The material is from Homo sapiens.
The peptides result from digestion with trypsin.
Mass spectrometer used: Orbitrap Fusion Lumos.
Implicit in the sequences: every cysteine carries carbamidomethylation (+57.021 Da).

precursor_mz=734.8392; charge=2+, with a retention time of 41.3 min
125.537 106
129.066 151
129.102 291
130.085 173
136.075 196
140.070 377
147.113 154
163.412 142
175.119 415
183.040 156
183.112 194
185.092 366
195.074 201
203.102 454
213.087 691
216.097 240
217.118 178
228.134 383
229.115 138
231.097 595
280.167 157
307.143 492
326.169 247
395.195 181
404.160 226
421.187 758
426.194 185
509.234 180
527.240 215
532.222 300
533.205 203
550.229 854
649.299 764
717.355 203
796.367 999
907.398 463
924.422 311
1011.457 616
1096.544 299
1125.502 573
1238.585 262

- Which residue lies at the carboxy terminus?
  Lysine [K].

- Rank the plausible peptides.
  ETLNSQFVENCK
Certainty: 99%

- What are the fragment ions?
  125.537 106 none
129.066 151 none
129.102 291 y1-H2O
130.085 173 y1-NH3
136.075 196 none
140.070 377 none
147.113 154 y1
163.412 142 none
175.119 415 none
183.040 156 none
183.112 194 none
185.092 366 none
195.074 201 none
203.102 454 a2
213.087 691 b2-H2O
216.097 240 SQ internal
217.118 178 none
228.134 383 LN internal
229.115 138 none
231.097 595 b2
280.167 157 none
307.143 492 y2
326.169 247 b3-H2O
395.195 181 none
404.160 226 y3-NH3
421.187 758 y3
426.194 185 none
509.234 180 none
527.240 215 none
532.222 300 y4-H2O
533.205 203 y4-NH3
550.229 854 y4
649.299 764 y5
717.355 203 none
796.367 999 y6
907.398 463 y7-NH3
924.422 311 y7
1011.457 616 y8
1096.544 299 none
1125.502 573 y9
1238.585 262 y10

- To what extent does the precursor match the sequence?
  By calculation the m/z is 734.8405, which means an error of -1.7 ppm.